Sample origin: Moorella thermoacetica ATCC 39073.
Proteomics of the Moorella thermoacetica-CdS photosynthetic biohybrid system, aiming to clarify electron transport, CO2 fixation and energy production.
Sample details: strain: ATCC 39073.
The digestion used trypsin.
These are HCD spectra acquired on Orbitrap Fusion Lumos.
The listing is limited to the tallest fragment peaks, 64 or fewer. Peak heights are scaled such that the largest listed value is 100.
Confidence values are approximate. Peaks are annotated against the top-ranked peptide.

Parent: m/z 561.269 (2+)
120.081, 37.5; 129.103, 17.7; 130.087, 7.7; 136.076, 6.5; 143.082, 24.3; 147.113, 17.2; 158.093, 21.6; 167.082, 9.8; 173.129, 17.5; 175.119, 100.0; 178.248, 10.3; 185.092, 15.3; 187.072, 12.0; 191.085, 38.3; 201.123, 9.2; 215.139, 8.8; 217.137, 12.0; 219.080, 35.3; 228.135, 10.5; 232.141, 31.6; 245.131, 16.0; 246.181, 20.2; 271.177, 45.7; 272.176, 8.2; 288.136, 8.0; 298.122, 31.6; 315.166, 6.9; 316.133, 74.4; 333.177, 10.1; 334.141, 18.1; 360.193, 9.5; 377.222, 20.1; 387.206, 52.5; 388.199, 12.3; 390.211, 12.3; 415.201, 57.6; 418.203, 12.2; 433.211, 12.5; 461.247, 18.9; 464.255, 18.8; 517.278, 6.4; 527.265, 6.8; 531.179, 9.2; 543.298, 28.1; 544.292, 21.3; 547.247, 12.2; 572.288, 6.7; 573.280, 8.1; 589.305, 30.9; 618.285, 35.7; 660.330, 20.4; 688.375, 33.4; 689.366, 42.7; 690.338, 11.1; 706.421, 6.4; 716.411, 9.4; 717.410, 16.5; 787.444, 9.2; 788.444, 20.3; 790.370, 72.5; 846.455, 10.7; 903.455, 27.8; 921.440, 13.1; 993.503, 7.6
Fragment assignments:
m/z 175.119: y1
m/z 232.141: y2
m/z 418.203: y4
m/z 547.247: y5
m/z 618.285: y6
m/z 790.370: y8
m/z 903.455: y9
m/z 219.080: b2
m/z 433.211: b4
m/z 158.093: y1-NH3
m/z 415.201: b4-H2O
m/z 191.085: a2
Peptide: SMITAAEADGR (99%)
PTMs: none; Calculated mass: 1120.5183 Da; Share of listed intensity explained: 33%; Bonds covered: 8 of 10; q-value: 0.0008; Taxon: Moorella thermoacetica